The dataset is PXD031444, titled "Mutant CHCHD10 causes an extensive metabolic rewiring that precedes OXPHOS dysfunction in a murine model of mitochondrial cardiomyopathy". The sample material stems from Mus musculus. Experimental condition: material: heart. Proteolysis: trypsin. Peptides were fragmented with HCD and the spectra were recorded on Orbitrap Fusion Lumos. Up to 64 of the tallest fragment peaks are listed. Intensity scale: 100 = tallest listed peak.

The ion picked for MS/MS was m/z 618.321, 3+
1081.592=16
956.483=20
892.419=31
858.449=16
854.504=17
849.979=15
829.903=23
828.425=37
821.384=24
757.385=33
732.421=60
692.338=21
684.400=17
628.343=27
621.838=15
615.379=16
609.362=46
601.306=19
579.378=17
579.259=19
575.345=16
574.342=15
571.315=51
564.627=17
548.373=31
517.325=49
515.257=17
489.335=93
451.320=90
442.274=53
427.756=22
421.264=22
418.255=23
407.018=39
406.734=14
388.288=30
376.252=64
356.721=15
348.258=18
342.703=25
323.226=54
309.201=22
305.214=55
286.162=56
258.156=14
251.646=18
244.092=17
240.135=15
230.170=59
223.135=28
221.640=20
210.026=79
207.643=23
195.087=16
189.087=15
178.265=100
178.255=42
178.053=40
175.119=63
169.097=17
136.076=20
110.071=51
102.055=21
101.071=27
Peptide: [TMTpro]-ALQDTQAEIQEM[Oxidation]R
Estimated probability: 0.99
Elemental formula: C70[13C]7H130N20[15N]2O28S
Matched intensity: 31%
Cleavages seen: 8 of 12
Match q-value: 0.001
Order not shown by the fragments: Q3-D4, T5-Q6, Q10-M12
Interpreted peaks: imm. Q = 101.071, imm. E = 102.055, y1+ = 175.119, y2-CH4SO+ = 258.156, cleaved tag = 305.214, a1+ = 348.258, b1+ = 376.252, b2+ = 489.335, y4-CH4SO+ = 515.257, y4+ = 579.259, y5-CH4SO+ = 628.343, y5+ = 692.338, b4+ = 732.421, y6-CH4SO+ = 757.385, y6+ = 821.384, y7-CH4SO+ = 828.425, y7+ = 892.419, y8-CH4SO+ = 956.483